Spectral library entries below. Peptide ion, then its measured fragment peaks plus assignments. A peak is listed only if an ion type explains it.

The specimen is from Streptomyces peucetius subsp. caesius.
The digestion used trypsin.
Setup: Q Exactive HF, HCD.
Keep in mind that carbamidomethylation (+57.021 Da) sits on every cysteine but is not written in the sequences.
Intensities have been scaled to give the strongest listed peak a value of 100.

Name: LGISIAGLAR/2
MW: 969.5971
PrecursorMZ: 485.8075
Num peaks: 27
86.097 100 imm. L/I
112.087 2 imm. R-NH3
143.118 10 a2
157.134 4 int. IA-CO
158.092 2 y1-NH3
171.113 7 b2
173.129 6 int. IS-CO
175.119 11 y1
183.113 2 int. IS-H2O
185.129 4 int. IA
201.124 7 int. IS
229.129 2 y2-NH3
240.135 2 int. GIS-H2O
242.150 8 int. IAG
246.157 2 y2
258.145 3 int. GIS
284.198 2 b3
329.183 3 int. SIAG
353.219 9 b4-H2O
359.241 1 y3
371.230 2 b4
416.262 13 y4
470.276 1 y5-NH3
600.384 10 y6
687.415 31 y7
800.501 1 y8
857.521 5 y9
Confidence: very high